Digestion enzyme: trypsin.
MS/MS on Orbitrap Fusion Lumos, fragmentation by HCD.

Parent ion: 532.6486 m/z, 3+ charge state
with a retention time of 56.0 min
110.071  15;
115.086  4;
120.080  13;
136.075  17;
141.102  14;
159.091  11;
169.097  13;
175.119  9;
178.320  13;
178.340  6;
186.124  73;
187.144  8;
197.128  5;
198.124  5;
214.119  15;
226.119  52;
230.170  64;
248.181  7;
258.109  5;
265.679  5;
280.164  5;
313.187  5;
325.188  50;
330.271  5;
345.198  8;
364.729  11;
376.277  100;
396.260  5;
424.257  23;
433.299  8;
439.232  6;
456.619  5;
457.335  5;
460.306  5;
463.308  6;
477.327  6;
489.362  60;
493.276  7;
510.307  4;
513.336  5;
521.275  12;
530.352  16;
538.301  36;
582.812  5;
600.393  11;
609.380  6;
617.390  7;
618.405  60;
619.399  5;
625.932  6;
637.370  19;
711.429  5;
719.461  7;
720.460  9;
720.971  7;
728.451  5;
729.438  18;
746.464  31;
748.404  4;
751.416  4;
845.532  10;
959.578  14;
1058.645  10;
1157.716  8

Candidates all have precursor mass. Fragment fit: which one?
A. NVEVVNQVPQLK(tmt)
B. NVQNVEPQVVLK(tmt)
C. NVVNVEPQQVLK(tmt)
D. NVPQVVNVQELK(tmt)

NVPQVVNVQELK(tmt), choice D. For the b and y ions, the match counts are 3 for A, 3 for B, 4 for C and 13 for D.

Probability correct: 99%
Fragment assignments:
186.124 a2
197.128 int. VP
198.124 int. PQ-CO
214.119 b2
226.119 int. PQ
230.170 cleaved tag
258.109 int. QE
313.187 int. VVN
325.188 int. VPQ
364.729 y4-H2O++
376.277 y1
424.257 int. VPQV
439.232 b4
489.362 y2
510.307 a5
521.275 b5-NH3
538.301 b5
600.393 y3-H2O
618.405 y3
637.370 b6
728.451 y4-H2O
729.438 y4-NH3
746.464 y4
751.416 b7
845.532 y5
959.578 y6
1058.645 y7
1157.716 y8